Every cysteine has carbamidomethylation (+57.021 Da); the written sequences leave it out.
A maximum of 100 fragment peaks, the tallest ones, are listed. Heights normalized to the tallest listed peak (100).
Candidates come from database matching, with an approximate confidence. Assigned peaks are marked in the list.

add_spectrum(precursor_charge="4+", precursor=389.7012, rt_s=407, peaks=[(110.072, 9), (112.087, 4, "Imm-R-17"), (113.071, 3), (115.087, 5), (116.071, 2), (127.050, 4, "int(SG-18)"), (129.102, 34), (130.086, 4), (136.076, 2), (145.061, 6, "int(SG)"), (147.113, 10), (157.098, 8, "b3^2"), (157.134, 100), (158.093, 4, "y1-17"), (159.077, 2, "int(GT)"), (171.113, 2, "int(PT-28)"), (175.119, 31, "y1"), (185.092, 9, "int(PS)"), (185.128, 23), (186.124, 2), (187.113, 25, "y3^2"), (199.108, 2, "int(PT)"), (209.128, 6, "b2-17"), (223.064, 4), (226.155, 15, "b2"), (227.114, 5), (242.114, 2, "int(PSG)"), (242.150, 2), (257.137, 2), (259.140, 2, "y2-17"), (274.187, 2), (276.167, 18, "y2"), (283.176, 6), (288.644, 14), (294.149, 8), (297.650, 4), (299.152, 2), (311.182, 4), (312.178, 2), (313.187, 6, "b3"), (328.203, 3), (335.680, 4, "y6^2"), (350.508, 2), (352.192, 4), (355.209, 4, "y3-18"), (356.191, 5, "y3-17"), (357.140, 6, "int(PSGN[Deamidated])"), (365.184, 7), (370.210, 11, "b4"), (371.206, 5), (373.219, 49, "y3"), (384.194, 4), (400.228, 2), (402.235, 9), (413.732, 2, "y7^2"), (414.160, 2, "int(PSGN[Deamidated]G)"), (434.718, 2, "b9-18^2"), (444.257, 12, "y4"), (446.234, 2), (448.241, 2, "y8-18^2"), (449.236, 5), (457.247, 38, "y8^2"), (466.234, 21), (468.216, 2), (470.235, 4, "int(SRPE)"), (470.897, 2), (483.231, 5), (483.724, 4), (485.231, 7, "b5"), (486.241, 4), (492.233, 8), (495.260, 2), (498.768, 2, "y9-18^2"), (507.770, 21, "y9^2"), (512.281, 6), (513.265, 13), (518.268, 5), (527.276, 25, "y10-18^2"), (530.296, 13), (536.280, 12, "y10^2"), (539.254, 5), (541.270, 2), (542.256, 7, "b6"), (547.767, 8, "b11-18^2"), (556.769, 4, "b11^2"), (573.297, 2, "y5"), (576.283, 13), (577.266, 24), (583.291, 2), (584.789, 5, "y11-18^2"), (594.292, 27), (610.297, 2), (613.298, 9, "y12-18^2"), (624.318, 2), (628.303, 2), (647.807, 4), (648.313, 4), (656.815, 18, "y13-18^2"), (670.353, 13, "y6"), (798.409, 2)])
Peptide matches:
- KPSGN[Deamidated]GTSRPEAPTR [99%]
Chemical formula: C63H106N22O24; Calculated mass: 1554.7750 Da; Bond coverage: 13 of 14; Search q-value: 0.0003; Taxon: Myxococcus xanthus; Neutral mass: 1554.776 Da

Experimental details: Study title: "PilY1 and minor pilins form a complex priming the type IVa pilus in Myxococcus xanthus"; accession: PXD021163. The sample was taken from Myxococcus xanthus DK 1622. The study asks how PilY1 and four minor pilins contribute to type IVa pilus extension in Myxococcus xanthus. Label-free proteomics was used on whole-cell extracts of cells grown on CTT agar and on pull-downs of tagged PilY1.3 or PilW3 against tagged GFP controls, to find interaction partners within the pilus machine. Recorded for this sample: strain: DK1622 derivative. Proteolytic enzyme: trypsin. The mass spectrometer was Q Exactive.